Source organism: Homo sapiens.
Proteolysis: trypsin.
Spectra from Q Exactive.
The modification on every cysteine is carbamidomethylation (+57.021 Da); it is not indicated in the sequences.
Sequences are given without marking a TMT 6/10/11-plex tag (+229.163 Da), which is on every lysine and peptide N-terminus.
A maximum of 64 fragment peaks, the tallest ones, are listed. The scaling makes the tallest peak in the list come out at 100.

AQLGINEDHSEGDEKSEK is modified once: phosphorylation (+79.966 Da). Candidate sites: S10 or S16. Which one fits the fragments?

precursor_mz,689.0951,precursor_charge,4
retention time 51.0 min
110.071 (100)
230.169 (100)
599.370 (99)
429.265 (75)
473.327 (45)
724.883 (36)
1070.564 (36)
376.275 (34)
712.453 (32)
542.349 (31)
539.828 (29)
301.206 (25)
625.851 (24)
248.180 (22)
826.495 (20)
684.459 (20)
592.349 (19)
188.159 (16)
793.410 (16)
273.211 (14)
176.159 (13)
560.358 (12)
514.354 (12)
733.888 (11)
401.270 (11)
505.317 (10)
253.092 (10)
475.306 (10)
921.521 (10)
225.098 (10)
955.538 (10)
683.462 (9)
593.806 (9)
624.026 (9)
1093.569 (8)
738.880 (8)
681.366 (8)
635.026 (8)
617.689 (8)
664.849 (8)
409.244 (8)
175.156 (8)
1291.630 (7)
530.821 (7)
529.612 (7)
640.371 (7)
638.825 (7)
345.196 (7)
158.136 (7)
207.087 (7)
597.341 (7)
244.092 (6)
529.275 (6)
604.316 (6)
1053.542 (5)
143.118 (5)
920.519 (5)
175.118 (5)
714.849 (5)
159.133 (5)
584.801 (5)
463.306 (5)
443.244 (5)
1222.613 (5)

Result: site S10, AQLGINEDHS(ph)EGDEKSEK. y5^2 at 539.828, y3 at 592.349 and y7^2 at 625.851 can be explained by S10 but not by S16.

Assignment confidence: 0.99
Peak identities:
- imm(H), 110.071
- int. DH-CO, 225.098
- tag ion, 230.169
- int. NE, 244.092
- int. DH, 253.092
- a1, 273.211
- b1, 301.206
- y1, 376.275
- a2, 401.270
- b2, 429.265
- y4^2, 475.306
- y2, 505.317
- a3, 514.354
- y5-H2O^2, 530.821
- y5^2, 539.828
- b3, 542.349
- y3, 592.349
- y6^2, 597.341
- b4, 599.370
- b9^2, 604.316
- y7^2, 625.851
- b10-H3PO4^2, 638.825
- y8-H2O^2, 681.366
- a5, 684.459
- b5, 712.453
- y9-H3PO4^2, 724.883
- y10-H3PO4^2, 793.410
- b6, 826.495
- b7, 955.538
- b8-NH3, 1053.542
- b8, 1070.564